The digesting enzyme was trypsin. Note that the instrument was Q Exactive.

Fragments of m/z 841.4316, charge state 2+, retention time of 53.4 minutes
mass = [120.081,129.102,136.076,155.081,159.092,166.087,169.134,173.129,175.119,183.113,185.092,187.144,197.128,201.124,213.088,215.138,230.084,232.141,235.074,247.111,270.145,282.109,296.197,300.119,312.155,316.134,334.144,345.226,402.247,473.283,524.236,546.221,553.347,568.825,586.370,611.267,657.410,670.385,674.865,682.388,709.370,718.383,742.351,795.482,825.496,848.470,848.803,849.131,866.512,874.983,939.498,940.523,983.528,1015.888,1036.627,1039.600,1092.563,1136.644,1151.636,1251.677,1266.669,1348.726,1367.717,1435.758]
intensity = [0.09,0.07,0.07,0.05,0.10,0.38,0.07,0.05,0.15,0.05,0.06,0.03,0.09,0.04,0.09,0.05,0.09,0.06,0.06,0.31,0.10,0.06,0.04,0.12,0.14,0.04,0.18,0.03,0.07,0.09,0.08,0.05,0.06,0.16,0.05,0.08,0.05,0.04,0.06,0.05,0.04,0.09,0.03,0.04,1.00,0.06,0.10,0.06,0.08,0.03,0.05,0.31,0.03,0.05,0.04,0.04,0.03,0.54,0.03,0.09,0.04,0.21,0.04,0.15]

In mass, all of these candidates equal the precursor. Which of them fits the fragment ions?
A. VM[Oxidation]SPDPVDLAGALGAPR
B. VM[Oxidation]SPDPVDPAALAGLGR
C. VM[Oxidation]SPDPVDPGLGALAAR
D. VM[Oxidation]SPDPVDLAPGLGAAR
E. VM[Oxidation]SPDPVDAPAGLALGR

B, VM[Oxidation]SPDPVDPAALAGLGR.

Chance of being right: 0.99
Ion assignments: 169.134 = int. PV-CO, 175.119 = y1, 183.113 = b2-CH4SO, 185.092 = int. SP, 197.128 = int. PV, 213.088 = int. PD, 232.141 = y2, 235.074 = int. M[Oxidation]S, 247.111 = b2, 270.145 = b3-CH4SO, 282.109 = int. SPD-H2O, 300.119 = int. SPD, 312.155 = int. DPV, 316.134 = b3-H2O, 334.144 = b3, 345.226 = y3, 402.247 = y4, 473.283 = y5, 524.236 = int. PDPVD, 546.221 = b5, 568.825 = y12++, 586.370 = y6, 657.410 = y7, 674.865 = y14++, 709.370 = y15-H2O++, 718.383 = y15++, 742.351 = b7, 825.496 = y9, 940.523 = y10, 1039.600 = y11, 1136.644 = y12, 1251.677 = y13, 1348.726 = y14, 1435.758 = y15
Further peaks fit a co-eluting peptide: ITVTDDGLAIEPAPLR, charge 2, m/z 840.96; its peaks: 215.138 = b2, 553.347 = y5, 682.388 = y6, 866.512 = y8, 1266.669 = y12, 1367.717 = y13